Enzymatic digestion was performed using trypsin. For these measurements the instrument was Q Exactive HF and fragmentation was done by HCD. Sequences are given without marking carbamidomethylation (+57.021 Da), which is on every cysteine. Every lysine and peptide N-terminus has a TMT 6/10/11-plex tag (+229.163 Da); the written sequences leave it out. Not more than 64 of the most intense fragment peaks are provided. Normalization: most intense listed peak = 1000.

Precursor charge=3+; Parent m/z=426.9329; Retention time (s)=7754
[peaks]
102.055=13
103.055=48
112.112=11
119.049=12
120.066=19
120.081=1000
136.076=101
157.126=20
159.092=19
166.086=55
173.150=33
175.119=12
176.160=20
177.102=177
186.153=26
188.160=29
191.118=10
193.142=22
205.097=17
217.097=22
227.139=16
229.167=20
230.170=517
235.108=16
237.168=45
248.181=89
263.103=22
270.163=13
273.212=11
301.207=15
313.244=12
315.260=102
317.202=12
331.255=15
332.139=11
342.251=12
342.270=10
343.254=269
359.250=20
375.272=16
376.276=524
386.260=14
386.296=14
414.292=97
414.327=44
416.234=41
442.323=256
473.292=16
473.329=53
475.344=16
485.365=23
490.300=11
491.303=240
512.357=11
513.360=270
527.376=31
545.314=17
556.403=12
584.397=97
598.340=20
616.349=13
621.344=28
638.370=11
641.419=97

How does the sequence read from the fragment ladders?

Precursor: m/z 426.9329; charge: 3+; neutral mass: 1277.777 Da.

y fragments, read from the C-terminus, starting with one water and one proton (19.018):
y1 376.276: +357.258 = K(+229.16)
y2 491.303: +115.027 = D
y3 638.370: +147.067 = F
From: last y ion; to: whole peptide (MH+); difference: 640.41 = unidentified residues

b ladder, starting at 1.007 for a proton, read from the N-terminus:
b1 343.254: +342.247 = L/I with the terminal +229.16
b2 442.323: +99.069 = V
b3 513.360: +71.037 = A
b4 584.397: +71.037 = A
b5 641.419: +57.022 = G
Last b ion to MH+ minus water: 619.35 = unidentified residues

The spectrum is assigned to LVAAGFDK, calculated mass 1277.775 Da. The steps do not tell L from I, so the letters chosen there are not shown by the ladders.

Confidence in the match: 0.99
Ion assignments: 120.081 is Imm-F, 177.102 is int. GF-CO, 205.097 is int. GF, 230.170 is whole tag, 235.108 is int. FD-CO, 263.103 is int. FD, 315.260 is a1, 343.254 is b1, 359.250 is y1-NH3, 376.276 is y1, 414.327 is a2, 442.323 is b2, 473.292 is y2-H2O, 485.365 is a3, 491.303 is y2, 513.360 is b3, 556.403 is a4, 584.397 is b4, 621.344 is y3-NH3, 638.370 is y3, 641.419 is b5